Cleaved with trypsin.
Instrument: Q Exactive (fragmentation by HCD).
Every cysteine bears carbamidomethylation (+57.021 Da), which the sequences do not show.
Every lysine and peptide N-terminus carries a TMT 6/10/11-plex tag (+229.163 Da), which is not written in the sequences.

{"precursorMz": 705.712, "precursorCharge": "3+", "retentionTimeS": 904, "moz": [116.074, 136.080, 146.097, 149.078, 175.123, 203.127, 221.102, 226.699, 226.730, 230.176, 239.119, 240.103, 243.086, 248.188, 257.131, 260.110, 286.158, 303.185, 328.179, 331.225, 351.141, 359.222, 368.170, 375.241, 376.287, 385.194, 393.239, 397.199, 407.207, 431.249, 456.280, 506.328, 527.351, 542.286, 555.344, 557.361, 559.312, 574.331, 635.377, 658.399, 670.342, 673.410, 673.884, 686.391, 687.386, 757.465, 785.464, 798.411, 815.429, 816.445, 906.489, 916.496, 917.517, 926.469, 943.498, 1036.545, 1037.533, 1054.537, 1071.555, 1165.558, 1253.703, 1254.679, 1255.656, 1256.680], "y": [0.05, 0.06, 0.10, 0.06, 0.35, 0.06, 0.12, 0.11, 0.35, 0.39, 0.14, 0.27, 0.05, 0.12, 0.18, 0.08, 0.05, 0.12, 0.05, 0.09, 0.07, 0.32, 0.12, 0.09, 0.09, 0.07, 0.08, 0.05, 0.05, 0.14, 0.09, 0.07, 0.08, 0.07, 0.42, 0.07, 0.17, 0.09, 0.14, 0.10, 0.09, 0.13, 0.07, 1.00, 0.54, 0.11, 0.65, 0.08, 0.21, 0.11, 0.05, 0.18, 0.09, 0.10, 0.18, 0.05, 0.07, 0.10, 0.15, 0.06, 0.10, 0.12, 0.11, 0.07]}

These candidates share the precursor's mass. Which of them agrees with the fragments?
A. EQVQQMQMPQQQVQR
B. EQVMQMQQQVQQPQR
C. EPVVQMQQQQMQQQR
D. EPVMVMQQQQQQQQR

Selected: D, EPVMVMQQQQQQQQR. Ion matches (b and y): 3 for A, 3 for B, 7 for C and 13 for D.

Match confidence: 90%
Peak labels: y1 175.123, intact tag 230.176, QQ internal 257.131, MQ internal 260.110, y2-NH3 286.158, y2 303.185, PVM internal 328.179, a1 331.225, b1 359.222, QQQ internal 385.194, y3 431.249, b2 456.280, a3 527.351, y4-NH3 542.286, b3 555.344, y4 559.312, a4 658.399, y5-NH3 670.342, b4 686.391, b4 isotope 687.386, a5 757.465, b5 785.464, y6-NH3 798.411, y6 815.429, y6 isotope 816.445, b6 916.496, y7-NH3 926.469, y7 943.498, y8-NH3 1054.537, y8 1071.555